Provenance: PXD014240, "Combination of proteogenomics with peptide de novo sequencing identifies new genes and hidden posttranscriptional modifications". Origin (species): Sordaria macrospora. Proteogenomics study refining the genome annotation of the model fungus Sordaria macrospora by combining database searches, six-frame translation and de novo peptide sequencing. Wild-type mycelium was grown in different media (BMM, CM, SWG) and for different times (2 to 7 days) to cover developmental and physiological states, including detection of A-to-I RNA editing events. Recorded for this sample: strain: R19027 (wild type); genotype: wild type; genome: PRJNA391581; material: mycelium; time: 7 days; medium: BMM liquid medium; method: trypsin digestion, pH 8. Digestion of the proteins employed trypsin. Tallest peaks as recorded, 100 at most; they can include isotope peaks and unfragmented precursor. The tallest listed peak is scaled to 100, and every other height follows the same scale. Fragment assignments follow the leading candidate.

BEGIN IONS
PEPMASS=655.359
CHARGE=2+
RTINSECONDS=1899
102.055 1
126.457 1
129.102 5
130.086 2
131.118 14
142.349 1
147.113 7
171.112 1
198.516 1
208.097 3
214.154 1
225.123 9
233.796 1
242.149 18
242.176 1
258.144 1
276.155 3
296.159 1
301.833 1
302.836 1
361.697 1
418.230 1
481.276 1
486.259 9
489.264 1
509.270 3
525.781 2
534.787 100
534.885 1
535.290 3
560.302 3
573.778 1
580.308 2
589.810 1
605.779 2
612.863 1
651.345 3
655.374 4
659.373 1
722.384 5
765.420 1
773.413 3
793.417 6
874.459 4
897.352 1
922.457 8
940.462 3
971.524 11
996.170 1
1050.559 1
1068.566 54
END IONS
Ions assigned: 102.055 imm(E); 129.102 y1-H2O; 130.086 y1-NH3; 147.113 y1; 171.112 int(VA); 214.154 a2; 225.123 b2-NH3; 242.149 b2; 258.144 y2-H2O; 276.155 y2; 296.159 int(PPT); 418.230 y4; 486.259 y10²⁺; 489.264 y5; 509.270 int(PPTNV); 525.781 y11-H2O²⁺; 534.787 y11²⁺; 535.290 y11²⁺ M+1; 560.302 y6; 580.308 int(PPTNVA); 589.810 y12-H2O²⁺; 651.345 b6; 659.373 y7; 773.413 y8; 874.459 y9; 1050.559 y11-H2O; 1068.566 y11
Candidate sequences:
  IQPPTNVAAAAEK	near certain
Chemical formula: C57H96N16O19
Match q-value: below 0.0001
From protein: Fe2OG dioxygenase domain-containing protein (SMACR_07328, A0A8S8ZEH0)
Protein's organism: Sordaria macrospora
Measured neutral mass: 1308.703 Da